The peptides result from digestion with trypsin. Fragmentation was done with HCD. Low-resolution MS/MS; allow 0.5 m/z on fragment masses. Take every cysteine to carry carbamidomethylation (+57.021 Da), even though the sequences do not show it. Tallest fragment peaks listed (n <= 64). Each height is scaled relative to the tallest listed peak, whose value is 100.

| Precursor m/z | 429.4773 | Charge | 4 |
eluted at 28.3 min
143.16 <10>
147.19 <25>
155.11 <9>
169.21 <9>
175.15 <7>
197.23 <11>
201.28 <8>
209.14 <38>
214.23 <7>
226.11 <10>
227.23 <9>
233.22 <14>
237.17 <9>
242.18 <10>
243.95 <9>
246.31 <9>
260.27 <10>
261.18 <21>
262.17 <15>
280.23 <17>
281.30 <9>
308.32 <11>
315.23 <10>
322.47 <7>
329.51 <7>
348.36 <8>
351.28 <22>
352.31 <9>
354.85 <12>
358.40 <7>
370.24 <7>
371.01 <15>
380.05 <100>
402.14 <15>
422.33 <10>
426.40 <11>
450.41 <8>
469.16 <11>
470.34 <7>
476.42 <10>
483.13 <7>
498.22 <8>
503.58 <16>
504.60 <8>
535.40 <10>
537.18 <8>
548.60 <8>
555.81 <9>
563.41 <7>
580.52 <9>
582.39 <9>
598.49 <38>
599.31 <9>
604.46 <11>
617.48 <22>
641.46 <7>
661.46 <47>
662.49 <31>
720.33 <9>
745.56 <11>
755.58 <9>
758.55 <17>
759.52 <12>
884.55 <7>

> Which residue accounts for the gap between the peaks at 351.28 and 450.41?
The two peaks differ by 99.13; this matches valine (V), residue mass 99.07.

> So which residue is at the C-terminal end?
Lysine [K].

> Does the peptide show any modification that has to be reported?
No, none.

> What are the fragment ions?
147.19 y(1) +K
260.27 y(2) +L
503.58 y(5) +TAA
755.58 y(7) +DH
884.55 y(8) +E
143.16 b(2) +AA
214.23 b(3) +A
351.28 b(4) +H
450.41 b(5) +V

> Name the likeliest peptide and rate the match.
AAAHVVGPQEDHTAALK (0.99)